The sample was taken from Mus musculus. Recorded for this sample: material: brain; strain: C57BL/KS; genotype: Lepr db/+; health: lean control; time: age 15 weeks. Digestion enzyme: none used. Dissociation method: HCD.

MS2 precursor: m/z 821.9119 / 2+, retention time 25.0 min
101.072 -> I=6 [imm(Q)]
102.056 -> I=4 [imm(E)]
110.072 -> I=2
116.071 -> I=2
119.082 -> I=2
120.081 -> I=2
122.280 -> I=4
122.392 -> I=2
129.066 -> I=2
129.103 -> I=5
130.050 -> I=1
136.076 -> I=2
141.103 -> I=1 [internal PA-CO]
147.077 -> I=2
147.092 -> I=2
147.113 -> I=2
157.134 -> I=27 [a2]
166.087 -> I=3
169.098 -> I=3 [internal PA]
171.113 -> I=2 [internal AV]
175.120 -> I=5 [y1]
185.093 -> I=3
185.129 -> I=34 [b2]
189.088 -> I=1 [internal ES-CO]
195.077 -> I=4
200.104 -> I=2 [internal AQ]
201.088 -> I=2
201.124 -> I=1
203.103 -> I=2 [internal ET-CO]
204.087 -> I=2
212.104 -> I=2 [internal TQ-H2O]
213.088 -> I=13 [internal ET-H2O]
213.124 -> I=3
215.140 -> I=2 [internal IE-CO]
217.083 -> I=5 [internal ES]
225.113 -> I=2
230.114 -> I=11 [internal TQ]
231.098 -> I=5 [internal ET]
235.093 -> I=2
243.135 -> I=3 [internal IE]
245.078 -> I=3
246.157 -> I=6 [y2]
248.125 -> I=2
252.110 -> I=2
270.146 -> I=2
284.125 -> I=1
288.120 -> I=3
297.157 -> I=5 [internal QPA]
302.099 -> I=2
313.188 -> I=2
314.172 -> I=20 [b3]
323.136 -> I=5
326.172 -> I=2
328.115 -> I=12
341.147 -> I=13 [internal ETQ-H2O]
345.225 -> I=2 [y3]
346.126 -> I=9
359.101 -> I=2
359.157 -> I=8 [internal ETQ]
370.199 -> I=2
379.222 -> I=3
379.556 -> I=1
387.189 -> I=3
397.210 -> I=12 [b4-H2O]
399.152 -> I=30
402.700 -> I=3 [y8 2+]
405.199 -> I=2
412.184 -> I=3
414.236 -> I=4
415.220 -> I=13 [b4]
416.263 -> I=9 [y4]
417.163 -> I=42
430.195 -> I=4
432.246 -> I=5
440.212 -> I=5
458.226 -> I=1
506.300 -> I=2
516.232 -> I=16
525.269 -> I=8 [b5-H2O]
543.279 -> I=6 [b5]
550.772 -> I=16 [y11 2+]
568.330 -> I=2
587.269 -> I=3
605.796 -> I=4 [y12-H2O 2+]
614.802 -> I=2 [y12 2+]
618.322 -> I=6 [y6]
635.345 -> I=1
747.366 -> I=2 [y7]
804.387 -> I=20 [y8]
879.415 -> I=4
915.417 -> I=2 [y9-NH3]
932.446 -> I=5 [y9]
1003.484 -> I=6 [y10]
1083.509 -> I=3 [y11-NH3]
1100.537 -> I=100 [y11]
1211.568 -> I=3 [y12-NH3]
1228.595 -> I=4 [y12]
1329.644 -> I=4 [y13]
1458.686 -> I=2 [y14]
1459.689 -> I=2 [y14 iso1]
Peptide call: AIETQPAQGESDAVAR
Probability: 99%
Molecular formula: C67H111N21O27
Monoisotopic mass: 1641.7958 Da
Share of listed intensity explained: 64%
Bond coverage: 13 of 15
Measured neutral mass: 1641.809 Da